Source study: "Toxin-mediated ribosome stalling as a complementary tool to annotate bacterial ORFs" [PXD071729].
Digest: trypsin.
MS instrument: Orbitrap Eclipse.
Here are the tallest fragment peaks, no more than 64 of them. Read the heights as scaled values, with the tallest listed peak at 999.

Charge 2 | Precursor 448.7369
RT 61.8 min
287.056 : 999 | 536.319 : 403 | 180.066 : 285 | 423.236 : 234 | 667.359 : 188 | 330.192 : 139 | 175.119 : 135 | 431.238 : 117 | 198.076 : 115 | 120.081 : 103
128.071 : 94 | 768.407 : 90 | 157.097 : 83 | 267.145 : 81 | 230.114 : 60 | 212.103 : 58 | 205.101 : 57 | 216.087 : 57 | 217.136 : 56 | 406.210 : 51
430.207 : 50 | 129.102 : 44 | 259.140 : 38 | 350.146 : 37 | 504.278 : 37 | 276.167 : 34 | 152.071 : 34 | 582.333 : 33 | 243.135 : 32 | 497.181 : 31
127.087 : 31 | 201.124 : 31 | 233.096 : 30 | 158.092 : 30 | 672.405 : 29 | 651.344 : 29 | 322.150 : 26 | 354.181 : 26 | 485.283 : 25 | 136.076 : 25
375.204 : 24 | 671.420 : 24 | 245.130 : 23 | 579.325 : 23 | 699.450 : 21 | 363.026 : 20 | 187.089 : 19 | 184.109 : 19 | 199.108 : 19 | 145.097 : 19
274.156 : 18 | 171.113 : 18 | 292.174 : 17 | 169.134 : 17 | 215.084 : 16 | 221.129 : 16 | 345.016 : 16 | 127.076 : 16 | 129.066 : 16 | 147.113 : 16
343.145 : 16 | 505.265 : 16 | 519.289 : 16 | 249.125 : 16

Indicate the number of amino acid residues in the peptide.
It has 8 residues.

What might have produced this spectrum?
  GATMIFTR [high]

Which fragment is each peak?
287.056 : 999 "?" | 536.319 : 403 "y(4)+" | 180.066 : 285 "?" | 423.236 : 234 "y(3)+" | 667.359 : 188 "y(5)+" | 330.192 : 139 "?" | 175.119 : 135 "y(1)+" | 431.238 : 117 "?" | 198.076 : 115 "?" | 120.081 : 103 "imm F"
128.071 : 94 "?" | 768.407 : 90 "y(6)+" | 157.097 : 83 "?" | 267.145 : 81 "?" | 230.114 : 60 "b(3)+" | 212.103 : 58 "b(3)-H2O+" | 205.101 : 57 "?" | 216.087 : 57 "?" | 217.136 : 56 "?" | 406.210 : 51 "y(3)-NH3+"
430.207 : 50 "?" | 129.102 : 44 "?" | 259.140 : 38 "y(2)-NH3+" | 350.146 : 37 "?" | 504.278 : 37 "?" | 276.167 : 34 "y(2)+" | 152.071 : 34 "?" | 582.333 : 33 "?" | 243.135 : 32 "?" | 497.181 : 31 "?"
127.087 : 31 "?" | 201.124 : 31 "?" | 233.096 : 30 "?" | 158.092 : 30 "y(1)-NH3+" | 672.405 : 29 "?" | 651.344 : 29 "?" | 322.150 : 26 "?" | 354.181 : 26 "?" | 485.283 : 25 "?" | 136.076 : 25 "?"
375.204 : 24 "?" | 671.420 : 24 "?" | 245.130 : 23 "?" | 579.325 : 23 "?" | 699.450 : 21 "?" | 363.026 : 20 "?" | 187.089 : 19 "?" | 184.109 : 19 "?" | 199.108 : 19 "?" | 145.097 : 19 "?"
274.156 : 18 "?" | 171.113 : 18 "?" | 292.174 : 17 "?" | 169.134 : 17 "?" | 215.084 : 16 "?" | 221.129 : 16 "?" | 345.016 : 16 "?" | 127.076 : 16 "?" | 129.066 : 16 "b(2)+" | 147.113 : 16 "?"
343.145 : 16 "b(4)-H2O+" | 505.265 : 16 "?" | 519.289 : 16 "y(4)-NH3+" | 249.125 : 16 "?"

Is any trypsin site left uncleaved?
No.